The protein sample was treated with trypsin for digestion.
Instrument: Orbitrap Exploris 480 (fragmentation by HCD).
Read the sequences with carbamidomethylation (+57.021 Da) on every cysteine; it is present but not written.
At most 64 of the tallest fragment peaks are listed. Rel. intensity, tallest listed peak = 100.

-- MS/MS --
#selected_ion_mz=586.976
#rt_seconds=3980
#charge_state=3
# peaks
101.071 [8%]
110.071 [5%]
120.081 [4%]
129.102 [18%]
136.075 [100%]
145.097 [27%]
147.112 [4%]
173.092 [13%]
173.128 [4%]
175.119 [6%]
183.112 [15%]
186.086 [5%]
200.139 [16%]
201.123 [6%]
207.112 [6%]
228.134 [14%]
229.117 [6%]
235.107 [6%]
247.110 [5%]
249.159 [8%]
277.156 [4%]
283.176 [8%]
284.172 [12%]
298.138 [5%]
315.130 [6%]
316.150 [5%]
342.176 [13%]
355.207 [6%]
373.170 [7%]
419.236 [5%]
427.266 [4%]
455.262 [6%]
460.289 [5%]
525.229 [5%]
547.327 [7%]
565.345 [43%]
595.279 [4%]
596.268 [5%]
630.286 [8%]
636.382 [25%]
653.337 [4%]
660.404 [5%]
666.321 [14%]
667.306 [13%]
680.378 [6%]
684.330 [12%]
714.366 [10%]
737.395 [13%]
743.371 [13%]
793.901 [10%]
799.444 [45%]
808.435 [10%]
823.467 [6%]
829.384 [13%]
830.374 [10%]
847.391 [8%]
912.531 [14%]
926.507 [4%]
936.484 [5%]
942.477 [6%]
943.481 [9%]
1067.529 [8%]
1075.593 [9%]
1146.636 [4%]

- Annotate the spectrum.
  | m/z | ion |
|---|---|
| 147.112 | y(1)+ |
| 284.172 | y(2)+ |
| 355.207 | y(3)+ |
| 565.345 | y(5)+ |
| 283.176 | y(5)++ |
| 636.382 | y(6)+ |
| 799.444 | y(7)+ |
| 912.531 | y(8)+ |
| 1075.593 | y(9)+ |
| 1146.636 | y(10)+ |
| 228.134 | b(2)+ |
| 684.330 | b(7)+ |
| 847.391 | b(8)+ |
| 129.102 | y(1)-H2O+ |
| 525.229 | b(5)-NH3+ |
| 595.279 | b(6)-H2O+ |
| 596.268 | b(6)-NH3+ |
| 666.321 | b(7)-H2O+ |
| 667.306 | b(7)-NH3+ |
| 829.384 | b(8)-H2O+ |
| 830.374 | b(8)-NH3+ |
| 101.071 | a(1)+ |
| 200.139 | a(2)+ |
| 186.086 | internal AN |
| 207.112 | internal AY-CO |
| 235.107 | internal AY |
| 249.159 | internal YL-CO |
| 277.156 | internal YL |
| 315.130 | internal ANE |
| 110.071 | immonium H |
| 136.075 | immonium Y |

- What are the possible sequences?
  QVANEAAYLYAPLAHK
P(correct): 99%
Competing matches: none found
Looks chimeric with: TAYDKIMQAGGYVSVR, charge 3, m/z 586.96; its peaks: b(2)+ 173.092, y(1)+ 175.119, y(4)+ 460.289, y(7)+ 737.395, y(8)+ 808.435, y(9)+ 936.484, y(10)+ 1067.529